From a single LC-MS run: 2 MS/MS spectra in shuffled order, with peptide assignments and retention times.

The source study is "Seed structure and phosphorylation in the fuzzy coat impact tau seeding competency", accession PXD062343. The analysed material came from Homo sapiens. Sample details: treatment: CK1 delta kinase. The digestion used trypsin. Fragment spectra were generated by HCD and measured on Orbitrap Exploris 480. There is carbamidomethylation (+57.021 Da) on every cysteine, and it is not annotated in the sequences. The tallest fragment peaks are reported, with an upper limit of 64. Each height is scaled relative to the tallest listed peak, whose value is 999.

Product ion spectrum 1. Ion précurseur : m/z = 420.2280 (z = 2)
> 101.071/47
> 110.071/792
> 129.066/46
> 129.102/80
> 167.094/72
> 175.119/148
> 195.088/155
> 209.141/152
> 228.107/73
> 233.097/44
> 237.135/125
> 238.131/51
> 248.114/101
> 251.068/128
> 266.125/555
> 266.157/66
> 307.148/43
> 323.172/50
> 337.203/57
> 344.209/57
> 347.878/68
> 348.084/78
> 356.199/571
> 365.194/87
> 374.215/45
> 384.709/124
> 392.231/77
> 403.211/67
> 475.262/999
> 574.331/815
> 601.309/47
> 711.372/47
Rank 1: AGHVTQAR
P(correct): 0.99
Fragment ions:
- 101.071: a2
- 110.071: H immonium
- 129.066: b2
- 167.094: int. GH-CO
- 175.119: y1
- 195.088: int. GH
- 209.141: int. HV-CO
- 237.135: int. HV
- 248.114: b3-H2O
- 266.125: b3
- 356.199: y6++
- 365.194: b4
- 374.215: y3
- 384.709: y7++
- 475.262: y4
- 574.331: y5
RT: 7.9 min

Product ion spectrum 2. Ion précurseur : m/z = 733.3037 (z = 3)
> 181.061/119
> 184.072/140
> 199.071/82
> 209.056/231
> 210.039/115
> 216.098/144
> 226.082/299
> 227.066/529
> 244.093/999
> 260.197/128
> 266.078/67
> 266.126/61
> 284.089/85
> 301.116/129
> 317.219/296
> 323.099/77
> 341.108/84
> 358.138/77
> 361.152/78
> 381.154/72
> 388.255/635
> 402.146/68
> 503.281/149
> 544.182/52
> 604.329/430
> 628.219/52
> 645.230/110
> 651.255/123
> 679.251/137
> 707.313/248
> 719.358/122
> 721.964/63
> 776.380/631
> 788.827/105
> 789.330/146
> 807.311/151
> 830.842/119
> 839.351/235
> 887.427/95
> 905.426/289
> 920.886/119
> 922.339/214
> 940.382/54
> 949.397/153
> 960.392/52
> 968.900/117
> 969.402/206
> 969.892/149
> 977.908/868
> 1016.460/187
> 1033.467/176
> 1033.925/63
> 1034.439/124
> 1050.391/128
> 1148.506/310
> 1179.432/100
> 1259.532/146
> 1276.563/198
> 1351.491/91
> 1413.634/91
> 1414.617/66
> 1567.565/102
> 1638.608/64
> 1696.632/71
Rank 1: DQGGYTM[Dioxidation]HQDQEGDTDAGLK
P(correct): 0.90
Fragment ions:
- 216.098: a2
- 226.082: b2-H2O
- 227.066: b2-NH3
- 244.093: b2
- 260.197: y2
- 266.126: int. HQ
- 284.089: b3-NH3
- 301.116: b3
- 317.219: y3
- 341.108: b4-NH3
- 358.138: b4
- 381.154: int. HQD
- 388.255: y4
- 402.146: int. TM[Dioxidation]H
- 503.281: y5
- 544.182: int. M[Dioxidation]HQD
- 604.329: y6
- 707.313: y13++
- 719.358: y7
- 776.380: y8
- 788.827: y14++
- 789.330: y14++ iso1
- 830.842: y15-NH3++
- 839.351: y15++
- 905.426: y9
- 920.886: y16++
- 922.339: b8
- 940.382: y17-H2O++
- 949.397: y17++
- 968.900: y18-H2O++
- 969.402: y18-NH3++
- 977.908: y18++
- 1016.460: y10-NH3
- 1033.467: y10
- 1050.391: b9
- 1148.506: y11
- 1259.532: y12-NH3
- 1276.563: y12
- 1413.634: y13
RT: 16.3 min